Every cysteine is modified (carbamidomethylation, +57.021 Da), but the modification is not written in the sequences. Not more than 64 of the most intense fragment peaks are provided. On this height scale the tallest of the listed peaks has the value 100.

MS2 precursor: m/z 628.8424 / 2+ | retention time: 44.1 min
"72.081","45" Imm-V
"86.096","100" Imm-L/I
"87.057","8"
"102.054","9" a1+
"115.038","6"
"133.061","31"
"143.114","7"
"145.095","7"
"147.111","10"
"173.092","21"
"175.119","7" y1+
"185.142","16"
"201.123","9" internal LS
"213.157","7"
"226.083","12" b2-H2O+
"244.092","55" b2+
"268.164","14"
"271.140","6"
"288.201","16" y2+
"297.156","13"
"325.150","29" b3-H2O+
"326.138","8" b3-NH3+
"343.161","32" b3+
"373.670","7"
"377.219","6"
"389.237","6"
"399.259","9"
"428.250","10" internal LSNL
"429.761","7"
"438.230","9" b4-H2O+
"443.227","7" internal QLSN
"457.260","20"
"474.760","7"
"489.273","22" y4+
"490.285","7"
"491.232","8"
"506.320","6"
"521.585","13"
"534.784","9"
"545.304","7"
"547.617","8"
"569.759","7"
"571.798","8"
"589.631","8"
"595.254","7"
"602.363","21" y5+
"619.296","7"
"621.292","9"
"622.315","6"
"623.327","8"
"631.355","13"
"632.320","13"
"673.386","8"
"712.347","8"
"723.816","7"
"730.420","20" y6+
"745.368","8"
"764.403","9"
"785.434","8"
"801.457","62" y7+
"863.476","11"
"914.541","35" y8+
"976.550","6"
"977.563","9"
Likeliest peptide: ENVIAQLSNLR, 90%
Mods: none
Formula: C53H93N17O18
Share of listed intensity explained: 54%
Cleavages seen: 8 of 10
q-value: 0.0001
Observed mass: 1255.670 Da
Order not shown by the fragments: E1-N2, S8-N9

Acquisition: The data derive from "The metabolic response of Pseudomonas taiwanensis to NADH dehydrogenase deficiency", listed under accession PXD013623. Taxon: Pseudomonas taiwanensis. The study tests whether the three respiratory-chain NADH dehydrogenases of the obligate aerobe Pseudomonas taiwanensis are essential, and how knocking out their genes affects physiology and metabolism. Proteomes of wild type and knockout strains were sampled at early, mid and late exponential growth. The sample: strain: VLB120; material: cells. The protein sample was treated with trypsin for digestion. Note that the instrument was 6550 iFunnel Q-TOF LC/MS.